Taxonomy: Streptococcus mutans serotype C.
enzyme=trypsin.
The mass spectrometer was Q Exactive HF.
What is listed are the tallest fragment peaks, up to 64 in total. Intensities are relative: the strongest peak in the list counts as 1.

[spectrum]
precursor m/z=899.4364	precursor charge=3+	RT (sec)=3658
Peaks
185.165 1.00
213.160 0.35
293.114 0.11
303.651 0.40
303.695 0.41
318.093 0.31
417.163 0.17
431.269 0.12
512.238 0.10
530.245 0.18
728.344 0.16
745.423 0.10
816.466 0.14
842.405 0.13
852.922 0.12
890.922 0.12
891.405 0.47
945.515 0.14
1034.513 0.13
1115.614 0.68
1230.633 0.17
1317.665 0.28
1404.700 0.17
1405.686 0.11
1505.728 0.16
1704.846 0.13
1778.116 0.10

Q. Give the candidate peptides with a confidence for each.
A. LVSDDVYEAAQTSSN(deam)GLEASQVQKR
Match confidence: secure, 99%
Not ruled out: -

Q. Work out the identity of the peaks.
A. {"y3 +QKR": 431.269, "y6 +SQV": 745.423, "y7 +A": 816.466, "y8 +E": 945.515, "y10 +GL": 1115.614, "y11 +N(deam)": 1230.633, "y12 +S": 1317.665, "y13 +S": 1404.700, "y14 +T": 1505.728, "y16 +AQ": 1704.846, "y16++": 852.922, "y19++ +YEA": 1034.513, "b2 +LV": 213.160, "b5 +SDD": 530.245, "b5-H2O": 512.238, "a2": 185.165, "int YE": 293.114, "int SDD": 318.093, "int VSDD": 417.163}

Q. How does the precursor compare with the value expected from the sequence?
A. The error is -2.3 ppm, given a calculated m/z of 899.4385.

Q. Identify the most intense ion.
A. The ion observed at m/z 185.165 is a2. It represents the first 2 residues (LV), charge 1+, minus CO.

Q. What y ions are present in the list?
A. y3, y6, y7, y8, y10, y11, y12, y13, y14, y16 and y19.